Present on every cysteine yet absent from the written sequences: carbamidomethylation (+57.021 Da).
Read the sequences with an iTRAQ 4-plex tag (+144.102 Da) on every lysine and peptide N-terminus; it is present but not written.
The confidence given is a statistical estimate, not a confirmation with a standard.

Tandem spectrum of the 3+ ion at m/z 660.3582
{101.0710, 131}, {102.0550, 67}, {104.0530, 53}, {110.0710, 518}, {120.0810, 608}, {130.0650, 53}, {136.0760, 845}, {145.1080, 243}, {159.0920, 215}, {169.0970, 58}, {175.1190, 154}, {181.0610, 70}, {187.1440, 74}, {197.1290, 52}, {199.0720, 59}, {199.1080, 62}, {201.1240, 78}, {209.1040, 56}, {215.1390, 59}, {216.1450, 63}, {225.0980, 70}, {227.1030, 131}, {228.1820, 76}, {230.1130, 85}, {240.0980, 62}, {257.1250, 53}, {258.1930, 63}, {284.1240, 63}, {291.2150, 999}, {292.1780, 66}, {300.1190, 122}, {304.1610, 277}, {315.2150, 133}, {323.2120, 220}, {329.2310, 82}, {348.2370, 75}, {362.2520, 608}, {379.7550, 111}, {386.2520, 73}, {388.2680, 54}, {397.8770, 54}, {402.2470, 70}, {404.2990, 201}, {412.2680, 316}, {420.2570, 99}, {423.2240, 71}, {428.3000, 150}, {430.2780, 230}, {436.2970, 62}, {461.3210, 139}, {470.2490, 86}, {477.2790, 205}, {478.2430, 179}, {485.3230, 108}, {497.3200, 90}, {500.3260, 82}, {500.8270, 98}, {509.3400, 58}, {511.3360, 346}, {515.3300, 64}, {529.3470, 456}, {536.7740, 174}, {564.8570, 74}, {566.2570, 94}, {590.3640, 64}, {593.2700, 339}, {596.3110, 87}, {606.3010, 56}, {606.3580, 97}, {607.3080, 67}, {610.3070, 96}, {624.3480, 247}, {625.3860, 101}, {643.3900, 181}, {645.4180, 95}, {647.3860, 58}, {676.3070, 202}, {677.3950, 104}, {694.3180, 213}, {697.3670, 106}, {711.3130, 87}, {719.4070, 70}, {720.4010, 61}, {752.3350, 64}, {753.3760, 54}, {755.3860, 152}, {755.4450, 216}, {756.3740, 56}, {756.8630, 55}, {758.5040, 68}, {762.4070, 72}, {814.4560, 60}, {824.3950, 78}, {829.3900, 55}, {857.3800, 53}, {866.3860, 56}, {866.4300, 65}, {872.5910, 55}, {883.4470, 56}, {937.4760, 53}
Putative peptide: AVLSQFQADLDNLEK
Estimated confidence: secure, 99%
Also possible: nothing close
Modifications: only the fixed ones
Elemental formula: C82[13C]6H143N21[15N]2O28
Mass error: -4.4 ppm
Matched intensity: 22%
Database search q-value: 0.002
Protein match: Polyunsaturated fatty acid lipoxygenase ALOX12 (Alox12, P39655)
Location: 622-636
Organism: Mus musculus
Residues whose order the peaks leave open: F6-L10, N12-L13
Fragment annotation:
* 101.0710 = imm Q
* 102.0550 = imm E
* 120.0810 = imm F
* 145.1080 = whole tag
* 216.1450 = b1
* 291.2150 = y1
* 315.2150 = b2
* 402.2470 = y2-H2O
* 420.2570 = y2
* 428.3000 = b3
* 497.3200 = b4-H2O
* 515.3300 = b4
* 625.3860 = b5-H2O
* 643.3900 = b5
* 647.3860 = y4
* 762.4070 = y5

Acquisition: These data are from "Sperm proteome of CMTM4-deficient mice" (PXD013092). The sample analysed here came from Mus musculus. The sample: material: sperm; itraq mix: Cmtm4 knockout and wild type. enzyme=trypsin. Data acquired on Q Exactive.